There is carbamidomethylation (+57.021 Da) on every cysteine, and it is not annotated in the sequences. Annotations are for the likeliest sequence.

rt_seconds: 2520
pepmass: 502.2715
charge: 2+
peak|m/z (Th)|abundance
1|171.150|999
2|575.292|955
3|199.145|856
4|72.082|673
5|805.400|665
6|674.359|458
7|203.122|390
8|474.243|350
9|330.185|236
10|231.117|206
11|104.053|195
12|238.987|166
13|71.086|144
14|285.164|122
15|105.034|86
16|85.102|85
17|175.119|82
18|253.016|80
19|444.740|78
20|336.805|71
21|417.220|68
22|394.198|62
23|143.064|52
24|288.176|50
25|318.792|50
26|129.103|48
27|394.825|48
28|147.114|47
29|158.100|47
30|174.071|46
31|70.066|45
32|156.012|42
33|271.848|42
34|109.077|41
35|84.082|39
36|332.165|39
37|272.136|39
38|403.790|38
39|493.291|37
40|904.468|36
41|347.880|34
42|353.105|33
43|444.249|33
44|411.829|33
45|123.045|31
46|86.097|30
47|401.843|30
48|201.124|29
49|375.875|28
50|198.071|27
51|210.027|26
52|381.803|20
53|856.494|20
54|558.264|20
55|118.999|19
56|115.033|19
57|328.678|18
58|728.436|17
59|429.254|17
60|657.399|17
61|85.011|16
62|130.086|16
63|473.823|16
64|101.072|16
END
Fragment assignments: y1 (175.119), y4 (417.220), y5 (474.243), y6 (575.292), y7 (674.359), y8 (805.400), y9 (904.468), b2 (199.145), b3 (330.185), b4 (429.254), y2-NH3 (272.136), y6-NH3 (558.264), y7-H2O^2+ (328.678), y8-H2O^2+ (394.198), a2 (171.150), internal VT (201.124), internal VM-CO (203.122), internal VM (231.117), internal MVT (332.165), imm(V) (72.082), imm(M) (104.053)
Best match: VVMVTGGANR, 99%
Formula: C41H74N14O13S
Matched intensity: 76%
Species: Trypanosoma cruzi
Precursor neutral mass: 1002.528 Da
Order taken from the database: G7-N9

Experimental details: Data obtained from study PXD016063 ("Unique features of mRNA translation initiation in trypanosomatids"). Organisms in this study: Leishmania tarentolae and Trypanosoma cruzi strain CL Brener. Proteins were digested with trypsin. Run on Q Exactive.